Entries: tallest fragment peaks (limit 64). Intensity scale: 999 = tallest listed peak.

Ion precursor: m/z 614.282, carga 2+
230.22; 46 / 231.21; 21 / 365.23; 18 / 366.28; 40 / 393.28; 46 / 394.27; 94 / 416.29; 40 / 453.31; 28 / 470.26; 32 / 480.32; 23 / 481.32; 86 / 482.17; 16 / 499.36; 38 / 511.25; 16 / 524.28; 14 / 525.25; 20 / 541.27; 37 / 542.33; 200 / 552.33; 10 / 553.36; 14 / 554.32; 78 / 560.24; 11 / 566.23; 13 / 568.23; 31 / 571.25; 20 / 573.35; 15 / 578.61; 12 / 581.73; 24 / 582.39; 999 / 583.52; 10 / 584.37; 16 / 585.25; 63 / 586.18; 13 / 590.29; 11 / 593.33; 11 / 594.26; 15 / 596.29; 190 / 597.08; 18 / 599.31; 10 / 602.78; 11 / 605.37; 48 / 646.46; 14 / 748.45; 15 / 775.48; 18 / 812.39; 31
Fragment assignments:
- 453.31: y3
- 582.39: y4
- 812.39: y6
- 416.29: b2
- 499.36: b3-H2O
- 605.37: parent-H2O^2
- 583.52: y4 M+1
Suggested sequence: [+229.1629]-ADTEEM[+15.9949]MR [50%]; else [+229.1629]-ADTEEMM[+15.9949]R [35%]
Neutral mass: 1226.549 Da

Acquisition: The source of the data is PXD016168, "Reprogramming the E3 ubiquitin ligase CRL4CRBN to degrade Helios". The material is from Homo sapiens. Experimental condition: run type: fraction series; strain: Jurkat; material: cells; health: T-cell acute lymphoblastic leukemia cell line; time: 4 hours; tmt channels: vehicle (DMSO) x3, ALV1 1 µM, ALV2 1 µM; fraction: 21. Protein digestion was performed with trypsin. Data were collected with CID fragmentation on Orbitrap Fusion Lumos. Fragment masses are of low resolution, good to about 0.5 m/z.